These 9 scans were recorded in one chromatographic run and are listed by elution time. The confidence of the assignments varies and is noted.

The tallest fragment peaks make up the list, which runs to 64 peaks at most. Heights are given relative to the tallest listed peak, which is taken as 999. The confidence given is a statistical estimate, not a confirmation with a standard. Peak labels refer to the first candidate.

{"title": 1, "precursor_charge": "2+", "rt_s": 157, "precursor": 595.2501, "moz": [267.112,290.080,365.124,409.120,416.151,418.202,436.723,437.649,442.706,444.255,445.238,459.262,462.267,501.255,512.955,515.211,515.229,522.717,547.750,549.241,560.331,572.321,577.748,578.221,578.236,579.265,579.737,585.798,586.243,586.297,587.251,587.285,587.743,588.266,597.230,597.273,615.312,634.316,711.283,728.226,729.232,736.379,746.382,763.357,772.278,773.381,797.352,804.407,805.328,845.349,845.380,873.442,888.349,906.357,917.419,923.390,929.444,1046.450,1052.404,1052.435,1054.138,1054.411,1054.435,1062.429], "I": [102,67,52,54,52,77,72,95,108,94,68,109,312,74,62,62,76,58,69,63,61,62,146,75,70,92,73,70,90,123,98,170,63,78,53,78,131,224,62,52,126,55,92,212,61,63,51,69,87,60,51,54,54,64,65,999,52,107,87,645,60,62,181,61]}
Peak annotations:
| m/z | ion |
|---|---|
| 634.316 | y6 |
| 763.357 | y7 +E |
| 923.390 | y8 +C(cam) |
| 1052.435 | y9 +E |
| 267.112 | b2 +HE |
| 906.357 | y8-NH3 |
| 586.243 | precursor-H2O^2 |
Best hit: HEC(cam)EGESSVR - medium, 80% / none of these - very low, 20%
Precursor neutral mass: 1188.486 Da

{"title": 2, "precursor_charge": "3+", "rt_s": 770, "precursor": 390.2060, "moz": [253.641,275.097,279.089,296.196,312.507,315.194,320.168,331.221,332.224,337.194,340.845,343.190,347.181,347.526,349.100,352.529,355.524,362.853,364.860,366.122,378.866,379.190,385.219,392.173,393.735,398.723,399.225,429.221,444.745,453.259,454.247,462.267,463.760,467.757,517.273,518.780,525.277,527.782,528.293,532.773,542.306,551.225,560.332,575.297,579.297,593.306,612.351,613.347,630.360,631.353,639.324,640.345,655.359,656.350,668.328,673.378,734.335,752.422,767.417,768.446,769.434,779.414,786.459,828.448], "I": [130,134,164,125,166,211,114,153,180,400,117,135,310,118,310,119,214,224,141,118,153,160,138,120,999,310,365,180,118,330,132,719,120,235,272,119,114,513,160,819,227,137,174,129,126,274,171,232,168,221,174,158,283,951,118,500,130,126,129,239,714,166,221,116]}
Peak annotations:
| m/z | ion |
|---|---|
| 331.221 | y2 +RR |
| 673.378 | y5 +NLD |
| 337.194 | y5^2 |
| 786.459 | y6 +L |
| 393.735 | y6^2 |
| 462.267 | y7^2 +H |
| 527.782 | y8^2 +M |
| 429.221 | y3-NH3 |
| 542.306 | y4-NH3 |
| 655.359 | y5-H2O |
| 656.350 | y5-NH3 |
| 768.446 | y6-H2O |
| 769.434 | y6-NH3 |
| 385.219 | y6-NH3^2 |
| 453.259 | y7-H2O^2 |
| 518.780 | y8-H2O^2 |
| 366.122 | b3-NH3 |
Best hit: NMHLNLDRR - fairly high, 95%
Modifications: none
Molecular formula: C47H81N19O14S
Precursor error: +2.6 ppm
Intensity explained: 44%
Bond coverage: 5 of 8
Precursor neutral mass: 1167.596 Da
Order taken from the database: N5-D7

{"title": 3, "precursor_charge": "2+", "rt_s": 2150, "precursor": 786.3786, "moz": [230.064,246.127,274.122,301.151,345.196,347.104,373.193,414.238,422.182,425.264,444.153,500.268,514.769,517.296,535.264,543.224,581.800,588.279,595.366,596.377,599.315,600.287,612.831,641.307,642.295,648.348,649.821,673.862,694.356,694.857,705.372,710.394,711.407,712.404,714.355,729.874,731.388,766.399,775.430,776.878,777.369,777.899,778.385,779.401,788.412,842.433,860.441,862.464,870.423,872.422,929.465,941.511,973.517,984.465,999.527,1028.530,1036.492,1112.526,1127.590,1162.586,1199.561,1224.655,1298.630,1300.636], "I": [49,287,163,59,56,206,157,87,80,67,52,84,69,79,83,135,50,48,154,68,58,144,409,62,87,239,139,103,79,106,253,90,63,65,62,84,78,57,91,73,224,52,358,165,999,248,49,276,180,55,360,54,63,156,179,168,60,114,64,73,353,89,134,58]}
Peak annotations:
| m/z | ion |
|---|---|
| 425.264 | y3 +HLR |
| 595.366 | y5 +GL |
| 710.394 | y6 +D |
| 870.423 | y7 +C(cam) |
| 984.465 | y8 +N |
| 1112.526 | y9 +Q |
| 1199.561 | y10 +S |
| 600.287 | y10^2 |
| 1298.630 | y11 +V |
| 649.821 | y11^2 |
| 274.122 | b2 +C(cam)L |
| 373.193 | b3 +V |
| 588.279 | b5 +SQ |
| 641.307 | y11-NH3^2 |
| 246.127 | a2 |
| 345.196 | a3 |
| 777.369 | precursor-H2O^2 |
Best hit: C(cam)LVSQNC(cam)DGLHLR - high, 98%
Modifications: carbamidomethylation on C1 and carbamidomethylation on C7
Molecular formula: C63H106N22O21S2
Precursor error: +5.2 ppm
Intensity explained: 28%
Bond coverage: 8 of 12
Precursor neutral mass: 1570.743 Da
Order taken from the database: C1-L2, G9-L10, H11-R13
Likely also present: C(cam)DAPVVSHGLLC(cam)SR, 2+, precursor 785.88. Ions: b3 347.104, y3 422.182, b4 444.153, y4 535.264, b5 543.224, b6 642.295, y5 648.348, y6 705.372, y7 842.433, y8 929.465, y9 1028.530, b10 1036.492, y11 1224.655

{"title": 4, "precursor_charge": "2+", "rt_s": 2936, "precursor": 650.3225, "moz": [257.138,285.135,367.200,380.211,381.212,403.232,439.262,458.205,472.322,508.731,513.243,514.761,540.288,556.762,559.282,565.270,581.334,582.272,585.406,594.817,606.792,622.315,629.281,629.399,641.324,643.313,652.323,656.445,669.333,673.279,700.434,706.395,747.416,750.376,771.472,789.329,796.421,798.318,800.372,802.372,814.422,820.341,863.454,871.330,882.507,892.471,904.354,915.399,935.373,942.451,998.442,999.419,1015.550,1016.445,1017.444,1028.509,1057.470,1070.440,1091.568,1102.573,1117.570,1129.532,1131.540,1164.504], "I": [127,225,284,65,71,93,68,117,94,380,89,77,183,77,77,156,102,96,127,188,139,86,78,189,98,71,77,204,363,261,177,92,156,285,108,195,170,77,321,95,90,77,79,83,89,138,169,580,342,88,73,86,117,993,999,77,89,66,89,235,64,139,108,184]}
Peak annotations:
| m/z | ion |
|---|---|
| 403.232 | y3 +LDR |
| 540.288 | y4 +H |
| 669.333 | y5 +E |
| 800.372 | y6 +M |
| 1016.445 | y8 +SE |
| 508.731 | y8^2 |
| 1129.532 | y9 +I |
| 565.270 | y9^2 |
| 998.442 | y8-H2O |
| 999.419 | y8-NH3 |
| 556.762 | y9-NH3^2 |
| 641.324 | precursor-H2O^2 |
| 1017.444 | y8 13C |
Best hit: GLISEMEHLDR - fairly high, 95%
Modifications: none
Molecular formula: C54H90N16O19S
Precursor error: +1.2 ppm
Intensity explained: 36%
Bond coverage: 6 of 10
Precursor neutral mass: 1298.630 Da
Order taken from the database: G1-L2, S4-E5, L9-R11
Likely also present: HFLDC(cam)FDYGK, 2+, precursor 651.28. Ions: b2 285.135, y3 367.200, b4 513.243, b5 673.279, y6 789.329, b6 820.341, y7 904.354, b7 935.373, y9 1164.504

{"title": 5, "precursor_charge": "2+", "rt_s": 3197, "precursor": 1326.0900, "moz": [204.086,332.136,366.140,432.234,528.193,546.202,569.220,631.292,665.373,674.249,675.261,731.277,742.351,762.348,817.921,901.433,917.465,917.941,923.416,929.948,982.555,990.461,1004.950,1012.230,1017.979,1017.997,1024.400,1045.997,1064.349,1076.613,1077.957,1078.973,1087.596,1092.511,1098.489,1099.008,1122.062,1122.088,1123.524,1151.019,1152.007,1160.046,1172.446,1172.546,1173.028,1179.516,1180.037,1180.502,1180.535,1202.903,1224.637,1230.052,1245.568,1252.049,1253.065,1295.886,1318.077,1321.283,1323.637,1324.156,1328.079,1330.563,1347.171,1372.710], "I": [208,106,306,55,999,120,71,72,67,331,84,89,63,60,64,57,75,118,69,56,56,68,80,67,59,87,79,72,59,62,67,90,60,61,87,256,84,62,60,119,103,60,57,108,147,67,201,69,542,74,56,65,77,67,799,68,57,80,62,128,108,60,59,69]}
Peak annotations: no assignments
Best hit: unidentified
Precursor neutral mass: 2650.165 Da

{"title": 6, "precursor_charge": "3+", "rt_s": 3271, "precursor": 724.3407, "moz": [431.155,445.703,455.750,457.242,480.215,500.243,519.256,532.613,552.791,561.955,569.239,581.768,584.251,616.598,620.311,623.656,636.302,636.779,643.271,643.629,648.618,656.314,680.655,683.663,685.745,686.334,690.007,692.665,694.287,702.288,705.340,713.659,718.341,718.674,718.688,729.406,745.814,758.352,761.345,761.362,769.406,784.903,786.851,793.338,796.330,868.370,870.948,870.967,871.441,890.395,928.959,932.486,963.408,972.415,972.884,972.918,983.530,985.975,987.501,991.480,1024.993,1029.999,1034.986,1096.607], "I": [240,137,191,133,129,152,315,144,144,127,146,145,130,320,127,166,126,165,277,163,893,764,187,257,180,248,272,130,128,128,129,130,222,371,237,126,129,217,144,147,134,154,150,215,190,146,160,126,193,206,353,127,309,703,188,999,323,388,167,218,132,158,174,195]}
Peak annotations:
| m/z | ion |
|---|---|
| 519.256 | y4 |
| 656.314 | y5 +H |
| 769.406 | y6 +I |
| 983.530 | y8 +TL |
| 1096.607 | y9 +I |
| 870.948 | y14^2 |
| 686.334 | y17^3 +SND |
| 431.155 | b4 |
| 636.779 | b11-NH3^2 |
| 718.341 | precursor-H2O^3 |
| 718.674 | precursor-NH3^3 |
Best hit: NSNDFC(cam)THVITLIHEQSR - very low, 35% / NSNDFC(cam)THVLTLLHEQSR - very low, 35% / none of these - very low, 30%
Precursor neutral mass: 2170.000 Da

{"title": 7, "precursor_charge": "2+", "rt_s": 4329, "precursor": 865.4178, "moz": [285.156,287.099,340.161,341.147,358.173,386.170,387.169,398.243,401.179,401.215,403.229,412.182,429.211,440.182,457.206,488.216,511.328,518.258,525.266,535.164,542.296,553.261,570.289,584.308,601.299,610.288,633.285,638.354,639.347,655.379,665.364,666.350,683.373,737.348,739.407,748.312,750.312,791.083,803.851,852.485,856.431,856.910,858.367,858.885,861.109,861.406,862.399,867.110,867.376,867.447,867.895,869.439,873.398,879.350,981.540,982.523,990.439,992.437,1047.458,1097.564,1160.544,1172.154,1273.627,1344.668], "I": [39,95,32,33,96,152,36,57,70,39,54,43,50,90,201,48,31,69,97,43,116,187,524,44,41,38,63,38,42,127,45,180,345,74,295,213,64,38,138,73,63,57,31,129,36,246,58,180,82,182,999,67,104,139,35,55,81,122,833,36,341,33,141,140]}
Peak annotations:
| m/z | ion |
|---|---|
| 287.099 | b3 +GDN |
| 386.170 | b4 +V |
| 457.206 | b5 +A |
| 570.289 | b6 +L |
| 683.373 | b7 +I |
| 869.439 | b9 +GE |
| 982.523 | b10 +I |
| 440.182 | b5-NH3 |
| 553.261 | b6-NH3 |
| 665.364 | b7-H2O |
| 666.350 | b7-NH3 |
| 358.173 | a4 |
| 429.211 | a5 |
| 542.296 | a6 |
| 655.379 | a7 |
| 856.431 | precursor-H2O^2 |
| 856.910 | precursor-NH3^2 |
| 285.156 | int. NVA |
| 398.243 | int. NVAL |
Best hit: GDNVALIGEIDEELDK - medium, 70% / none of these - very low, 30%
Precursor neutral mass: 1728.821 Da

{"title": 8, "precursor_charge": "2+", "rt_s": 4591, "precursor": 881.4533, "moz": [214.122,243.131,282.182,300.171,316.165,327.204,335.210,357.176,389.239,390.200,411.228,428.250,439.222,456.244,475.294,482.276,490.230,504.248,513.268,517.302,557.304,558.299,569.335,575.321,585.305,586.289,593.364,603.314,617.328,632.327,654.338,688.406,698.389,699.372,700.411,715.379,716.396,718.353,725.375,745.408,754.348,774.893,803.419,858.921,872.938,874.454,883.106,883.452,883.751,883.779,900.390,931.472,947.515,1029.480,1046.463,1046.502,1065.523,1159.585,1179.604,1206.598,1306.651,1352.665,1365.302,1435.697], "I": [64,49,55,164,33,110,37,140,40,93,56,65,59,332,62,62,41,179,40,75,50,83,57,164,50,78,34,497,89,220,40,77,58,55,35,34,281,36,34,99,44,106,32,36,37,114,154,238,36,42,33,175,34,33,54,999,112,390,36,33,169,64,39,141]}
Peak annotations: no assignments
Best hit: no peptide assigned
Precursor neutral mass: 1760.892 Da

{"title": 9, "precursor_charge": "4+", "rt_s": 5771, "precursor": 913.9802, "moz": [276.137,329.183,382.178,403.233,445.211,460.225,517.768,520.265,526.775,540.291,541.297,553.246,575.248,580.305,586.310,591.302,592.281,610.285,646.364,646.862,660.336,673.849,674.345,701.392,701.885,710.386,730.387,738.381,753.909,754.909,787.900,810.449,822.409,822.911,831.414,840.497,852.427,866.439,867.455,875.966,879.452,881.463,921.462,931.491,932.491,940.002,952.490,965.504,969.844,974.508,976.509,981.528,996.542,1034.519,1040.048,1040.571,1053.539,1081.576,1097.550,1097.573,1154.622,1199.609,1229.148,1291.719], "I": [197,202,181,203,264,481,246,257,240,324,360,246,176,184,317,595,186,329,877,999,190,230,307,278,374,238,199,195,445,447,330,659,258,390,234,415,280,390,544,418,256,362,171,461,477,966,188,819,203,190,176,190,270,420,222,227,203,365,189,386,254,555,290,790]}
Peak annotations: no assignments
Best hit: not identified
Precursor neutral mass: 3651.892 Da

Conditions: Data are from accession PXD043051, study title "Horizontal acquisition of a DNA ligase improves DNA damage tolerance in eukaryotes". This sample is of Adineta vaga origin. Experimental condition: material: whole animal soluble protein extract. Proteolytic enzyme: trypsin. The peptides were measured on timsTOF Pro.